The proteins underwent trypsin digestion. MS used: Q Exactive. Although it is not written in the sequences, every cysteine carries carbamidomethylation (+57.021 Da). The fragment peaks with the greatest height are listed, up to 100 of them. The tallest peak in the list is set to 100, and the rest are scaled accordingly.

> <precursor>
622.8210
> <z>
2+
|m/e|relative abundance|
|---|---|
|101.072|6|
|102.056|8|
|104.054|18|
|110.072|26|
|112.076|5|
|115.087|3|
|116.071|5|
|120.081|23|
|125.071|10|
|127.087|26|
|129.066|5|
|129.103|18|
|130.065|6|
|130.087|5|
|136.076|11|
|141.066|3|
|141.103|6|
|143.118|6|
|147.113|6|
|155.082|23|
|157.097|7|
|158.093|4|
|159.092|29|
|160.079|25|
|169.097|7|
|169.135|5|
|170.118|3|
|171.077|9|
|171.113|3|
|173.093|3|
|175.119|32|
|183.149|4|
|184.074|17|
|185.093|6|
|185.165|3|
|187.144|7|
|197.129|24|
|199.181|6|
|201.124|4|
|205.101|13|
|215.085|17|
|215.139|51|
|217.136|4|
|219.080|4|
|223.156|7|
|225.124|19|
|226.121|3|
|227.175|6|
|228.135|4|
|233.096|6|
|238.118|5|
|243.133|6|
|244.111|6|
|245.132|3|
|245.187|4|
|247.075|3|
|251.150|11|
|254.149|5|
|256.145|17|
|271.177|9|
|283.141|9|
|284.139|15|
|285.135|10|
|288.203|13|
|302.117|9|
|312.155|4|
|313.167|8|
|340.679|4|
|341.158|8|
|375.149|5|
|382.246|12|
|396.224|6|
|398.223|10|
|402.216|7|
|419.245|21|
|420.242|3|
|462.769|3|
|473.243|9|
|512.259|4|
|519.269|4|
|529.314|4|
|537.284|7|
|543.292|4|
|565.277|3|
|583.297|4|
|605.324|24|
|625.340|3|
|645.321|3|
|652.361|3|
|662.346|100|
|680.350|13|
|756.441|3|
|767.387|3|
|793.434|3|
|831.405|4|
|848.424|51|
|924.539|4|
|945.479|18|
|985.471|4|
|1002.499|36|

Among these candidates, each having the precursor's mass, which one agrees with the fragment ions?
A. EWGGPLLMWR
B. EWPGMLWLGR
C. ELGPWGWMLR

It is C, ELGPWGWMLR. Matching the b and y ions to the spectrum gives 2 for A, 1 for B and 10 for C.

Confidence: probable
Explained peaks:
| m/z | ion |
|---|---|
| 102.056 | a1 |
| 104.054 | imm M |
| 127.087 | internal-GP-28 |
| 143.118 | internal-LG-28 |
| 155.082 | internal-GP |
| 158.093 | y1-17 |
| 159.092 | imm W |
| 171.113 | internal-LG |
| 175.119 | y1 |
| 215.139 | a2 |
| 217.136 | internal-ML-28 |
| 225.124 | b2-18 |
| 243.133 | b2 |
| 245.132 | internal-ML |
| 256.145 | internal-PW-28 |
| 271.177 | y2-17 |
| 284.139 | internal-PW |
| 288.203 | y2 |
| 375.149 | internal-GWM |
| 402.216 | y3-17 |
| 419.245 | y3 |
| 473.243 | y7^2 |
| 565.277 | b5-18 |
| 605.324 | y4 |
| 645.321 | y5-17 |
| 662.346 | y5 |
| 831.405 | y6-17 |
| 848.424 | y6 |
| 945.479 | y7 |
| 985.471 | y8-17 |
| 1002.499 | y8 |